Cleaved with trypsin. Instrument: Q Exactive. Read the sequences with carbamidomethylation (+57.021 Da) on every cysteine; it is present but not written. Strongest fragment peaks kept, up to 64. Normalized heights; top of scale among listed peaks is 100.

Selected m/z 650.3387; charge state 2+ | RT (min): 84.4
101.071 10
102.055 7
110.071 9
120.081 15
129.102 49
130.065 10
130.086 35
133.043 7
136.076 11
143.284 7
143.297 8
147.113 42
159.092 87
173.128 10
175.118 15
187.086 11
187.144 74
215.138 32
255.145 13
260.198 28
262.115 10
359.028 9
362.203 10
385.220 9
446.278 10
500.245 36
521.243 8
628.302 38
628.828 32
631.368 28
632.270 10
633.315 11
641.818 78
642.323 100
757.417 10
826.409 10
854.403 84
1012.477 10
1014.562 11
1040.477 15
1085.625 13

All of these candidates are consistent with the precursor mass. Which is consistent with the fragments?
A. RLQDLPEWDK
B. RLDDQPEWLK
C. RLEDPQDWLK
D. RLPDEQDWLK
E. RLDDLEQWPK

B, sequence RLDDQPEWLK. Matched b and y ions: 1 for A, 8 for B, 5 for C, 5 for D and 3 for E.

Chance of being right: 0.99
Peak assignments: 101.071 [immonium Q]; 102.055 [immonium E]; 129.102 [y1-H2O]; 130.086 [y1-NH3]; 147.113 [y1]; 159.092 [immonium W]; 260.198 [y2]; 385.220 [b3]; 446.278 [y3]; 500.245 [b4]; 628.302 [b5]; 641.818 [precursor-NH3²⁺]; 642.323 [precursor-NH3²⁺ isotope]; 826.409 [a7]; 854.403 [b7]; 1012.477 [y8-H2O]; 1040.477 [b8]